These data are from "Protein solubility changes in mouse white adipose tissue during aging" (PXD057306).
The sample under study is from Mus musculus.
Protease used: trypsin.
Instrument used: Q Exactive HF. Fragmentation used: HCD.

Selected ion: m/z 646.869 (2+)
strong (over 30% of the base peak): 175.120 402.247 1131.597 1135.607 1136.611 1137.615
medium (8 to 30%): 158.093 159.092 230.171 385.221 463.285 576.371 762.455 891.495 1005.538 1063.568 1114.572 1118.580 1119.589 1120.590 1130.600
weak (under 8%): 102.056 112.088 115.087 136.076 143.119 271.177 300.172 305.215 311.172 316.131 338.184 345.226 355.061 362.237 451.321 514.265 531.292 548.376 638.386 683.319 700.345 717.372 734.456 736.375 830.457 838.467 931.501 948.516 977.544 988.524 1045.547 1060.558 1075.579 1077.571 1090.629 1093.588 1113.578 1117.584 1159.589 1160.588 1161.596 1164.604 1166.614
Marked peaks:
102.056 imm E
112.088 imm R-NH3
158.093 y1-NH3
159.092 imm W
175.120 y1
271.177 y2-NH3
305.215 intact tag
345.226 y3
362.237 b1
385.221 y4-NH3
402.247 y4
463.285 b2
514.265 y5-NH3
531.292 y5
548.376 a3
576.371 b3
700.345 y6-NH3
717.372 y6
734.456 a4
762.455 b4
830.457 y7
891.495 b5
931.501 y8
948.516 b6
977.544 a7
1005.538 b7
Sequence: (tmtpro)-GTLWEGGIR (confidence 0.99)
Intensity explained: 38%
Bond coverage: 8 of 8
Residues whose order the peaks leave open: none